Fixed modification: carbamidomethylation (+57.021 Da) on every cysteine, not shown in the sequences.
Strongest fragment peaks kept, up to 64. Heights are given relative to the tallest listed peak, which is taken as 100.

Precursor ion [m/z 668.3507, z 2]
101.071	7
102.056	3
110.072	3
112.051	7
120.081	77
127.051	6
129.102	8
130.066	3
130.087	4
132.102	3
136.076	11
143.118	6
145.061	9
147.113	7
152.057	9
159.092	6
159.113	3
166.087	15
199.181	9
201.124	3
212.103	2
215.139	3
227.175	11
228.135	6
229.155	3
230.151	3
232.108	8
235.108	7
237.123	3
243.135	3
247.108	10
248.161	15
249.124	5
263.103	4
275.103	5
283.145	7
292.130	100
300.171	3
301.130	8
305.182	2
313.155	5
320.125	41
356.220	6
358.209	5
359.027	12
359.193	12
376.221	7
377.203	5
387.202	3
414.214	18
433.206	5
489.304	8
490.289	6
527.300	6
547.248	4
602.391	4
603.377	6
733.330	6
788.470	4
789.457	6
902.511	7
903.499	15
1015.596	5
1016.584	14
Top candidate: M[+15.9949]ATLTGAQGIATGK
Match probability: 60%
Peaks accounted for: 147.113 y1, 305.182 y3, 376.221 y4, 489.304 y5, 903.499 y10, 1016.584 y11, 320.125 b3, 433.206 b4, 129.102 y1-18, 130.087 y1-17, 358.209 y4-18, 359.193 y4-17, 292.130 a3, 101.071 imm Q

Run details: The sample under study is from Mus musculus. Sample conditions: strain: NOD; material: pancreatic islets. Enzyme used for proteolysis: trypsin. Data were collected on timsTOF. Where isotope peaks gave a fragment's charge, it was converted to its singly charged m/z.